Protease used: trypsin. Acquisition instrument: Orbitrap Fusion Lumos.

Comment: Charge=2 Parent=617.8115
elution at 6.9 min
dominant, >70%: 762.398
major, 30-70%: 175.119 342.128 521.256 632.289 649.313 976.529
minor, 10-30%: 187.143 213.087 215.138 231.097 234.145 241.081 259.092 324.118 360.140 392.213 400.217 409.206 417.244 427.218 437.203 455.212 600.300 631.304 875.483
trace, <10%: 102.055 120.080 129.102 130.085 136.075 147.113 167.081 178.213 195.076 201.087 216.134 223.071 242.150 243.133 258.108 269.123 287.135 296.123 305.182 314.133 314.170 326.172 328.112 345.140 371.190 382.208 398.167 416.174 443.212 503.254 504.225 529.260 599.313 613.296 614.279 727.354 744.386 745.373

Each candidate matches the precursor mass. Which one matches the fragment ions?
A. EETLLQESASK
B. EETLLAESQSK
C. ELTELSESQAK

Option A, EETLLQESASK. b and y ions matched in the spectrum: 11 for A, 8 for B and 4 for C.

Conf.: 0.99
Fragment annotation: 147.11 -> y1+; 234.15 -> y2+; 305.18 -> y3+; 392.21 -> y4+; 521.26 -> y5+; 649.31 -> y6+; 762.40 -> y7+; 875.48 -> y8+; 976.53 -> y9+; 259.09 -> b2+; 360.14 -> b3+; 129.10 -> y1-H2O+; 130.09 -> y1-NH3+; 216.13 -> y2-H2O+; 504.23 -> y5-NH3+; 631.30 -> y6-H2O+; 632.29 -> y6-NH3+; 744.39 -> y7-H2O+; 745.37 -> y7-NH3+; 241.08 -> b2-H2O+; 342.13 -> b3-H2O+; 455.21 -> b4-H2O+; 102.06 -> a1+; 231.10 -> a2+; 187.14 -> int(TL-CO); 215.14 -> int(TL); 242.15 -> int(LQ); 258.11 -> int(QE); 345.14 -> int(QES); 371.19 -> int(LQE); 416.17 -> int(QESA)